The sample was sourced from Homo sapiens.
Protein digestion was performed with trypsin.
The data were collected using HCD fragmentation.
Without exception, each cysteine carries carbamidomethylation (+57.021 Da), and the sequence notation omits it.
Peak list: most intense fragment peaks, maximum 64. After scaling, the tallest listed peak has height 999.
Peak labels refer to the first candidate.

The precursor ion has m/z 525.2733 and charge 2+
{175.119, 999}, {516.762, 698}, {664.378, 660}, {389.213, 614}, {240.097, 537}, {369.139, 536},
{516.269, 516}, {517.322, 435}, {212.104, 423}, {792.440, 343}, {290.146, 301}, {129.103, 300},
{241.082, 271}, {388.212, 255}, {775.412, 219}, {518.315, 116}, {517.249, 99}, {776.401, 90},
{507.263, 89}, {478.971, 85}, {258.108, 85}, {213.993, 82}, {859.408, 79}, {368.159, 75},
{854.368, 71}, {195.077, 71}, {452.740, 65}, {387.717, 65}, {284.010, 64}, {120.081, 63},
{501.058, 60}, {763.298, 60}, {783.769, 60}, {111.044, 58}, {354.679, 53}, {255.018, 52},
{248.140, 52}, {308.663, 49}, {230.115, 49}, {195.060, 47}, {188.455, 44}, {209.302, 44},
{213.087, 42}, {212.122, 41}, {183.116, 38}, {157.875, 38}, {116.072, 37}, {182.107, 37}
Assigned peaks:
y1: 175.119
y2: 290.146
y3: 389.213
y5: 664.378
y6: 792.440
b2: 258.108
y6-NH3: 775.412
y6-H2O^2: 387.717
y6-NH3^2: 388.212
b2-H2O: 240.097
b2-NH3: 241.082
b3-H2O: 368.159
b3-NH3: 369.139
a2: 230.115
p-H2O^2: 516.269
p-NH3^2: 516.762
imm F: 120.081
Call: QEQFKVDR 99%
PTMs: none | Elemental formula: C45H72N14O15 | Explained intensity: 69% | Cleavages seen: 5 of 7 | Source protein: Beta-1,4-galactosyltransferase 7 (B4GALT7, Q9UBV7) | Residues: 276-283 | Species: Homo sapiens | Residues whose order the peaks leave open: Q1-E2, F4-K5